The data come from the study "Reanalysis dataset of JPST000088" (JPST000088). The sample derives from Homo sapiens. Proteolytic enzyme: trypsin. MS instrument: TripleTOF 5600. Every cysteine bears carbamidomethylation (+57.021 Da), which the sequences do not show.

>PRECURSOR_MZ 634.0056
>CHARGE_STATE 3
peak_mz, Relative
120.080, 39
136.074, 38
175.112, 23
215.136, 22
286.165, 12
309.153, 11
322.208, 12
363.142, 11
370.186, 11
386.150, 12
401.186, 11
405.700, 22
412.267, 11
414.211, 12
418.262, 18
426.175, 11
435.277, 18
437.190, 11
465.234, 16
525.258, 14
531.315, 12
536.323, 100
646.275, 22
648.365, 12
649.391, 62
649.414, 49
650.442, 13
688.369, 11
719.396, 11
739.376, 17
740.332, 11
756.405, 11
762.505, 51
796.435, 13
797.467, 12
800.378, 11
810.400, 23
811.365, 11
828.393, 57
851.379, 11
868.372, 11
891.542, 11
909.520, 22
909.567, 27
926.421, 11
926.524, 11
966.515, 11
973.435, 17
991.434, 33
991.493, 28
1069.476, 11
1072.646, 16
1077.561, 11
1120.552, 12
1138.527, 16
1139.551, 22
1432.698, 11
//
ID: TPQSQQSAYFLLTLFR (probable)
PTMs: none | Formula: C88H134N22O25 | Calculated mass: 1898.9890 Da | Precursor mass error: +3.1 ppm | Matched intensity: 42% | Bond coverage: 6 of 15 | Source protein: E3 ubiquitin-protein ligase RNF213 (RNF213, Q63HN8) | Location: 4362-4377 | Taxon: Homo sapiens | Order not fixed by the main ion series: T1-A8, L14-R16
Labelled peaks: 536.323: y4+, 828.393: b8+, 762.505: y6+, 649.414: y5+, 120.080: immonium F, 136.074: immonium Y, 909.567: y7+, 435.277: y3+, 973.435: b9-H2O+, 1072.646: y8+, 1138.527: b10+, 891.542: y7-H2O+, 309.153: b3-H2O+, 740.332: b7-NH3+, 811.365: b8-NH3+